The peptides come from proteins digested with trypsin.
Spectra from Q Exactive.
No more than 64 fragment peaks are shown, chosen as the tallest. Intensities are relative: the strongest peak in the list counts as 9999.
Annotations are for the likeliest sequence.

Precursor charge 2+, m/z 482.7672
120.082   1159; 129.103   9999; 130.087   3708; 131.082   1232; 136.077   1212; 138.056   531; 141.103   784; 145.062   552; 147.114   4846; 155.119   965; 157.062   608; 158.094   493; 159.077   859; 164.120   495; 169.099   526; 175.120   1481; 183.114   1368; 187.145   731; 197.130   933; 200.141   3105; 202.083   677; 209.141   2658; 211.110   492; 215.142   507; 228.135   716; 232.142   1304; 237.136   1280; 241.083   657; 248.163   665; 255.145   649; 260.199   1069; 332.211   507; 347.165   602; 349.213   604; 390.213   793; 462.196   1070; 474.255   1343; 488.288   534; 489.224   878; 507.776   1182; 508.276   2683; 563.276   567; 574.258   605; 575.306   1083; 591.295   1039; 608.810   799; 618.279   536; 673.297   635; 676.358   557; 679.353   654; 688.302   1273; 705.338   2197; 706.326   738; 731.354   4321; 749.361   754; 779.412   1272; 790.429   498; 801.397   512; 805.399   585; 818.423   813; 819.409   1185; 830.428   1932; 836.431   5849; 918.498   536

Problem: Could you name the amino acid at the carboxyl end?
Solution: Lysine [K].

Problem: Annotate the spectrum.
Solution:
m/z 120.082: imm. F
m/z 129.103: y1-H2O
m/z 130.087: y1-NH3
m/z 147.114: y1
m/z 169.099: b2-NH3
m/z 260.199: y2
m/z 390.213: b4
m/z 474.255: parent-NH3(2+)
m/z 488.288: y4
m/z 591.295: b6
m/z 705.338: b7
m/z 779.412: y7
m/z 790.429: a8
m/z 801.397: b8-NH3
m/z 818.423: b8
m/z 819.409: y8-NH3
m/z 836.431: y8

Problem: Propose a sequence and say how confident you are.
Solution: KGGFSNNLK
Probability correct: 99%
Could also be: n/a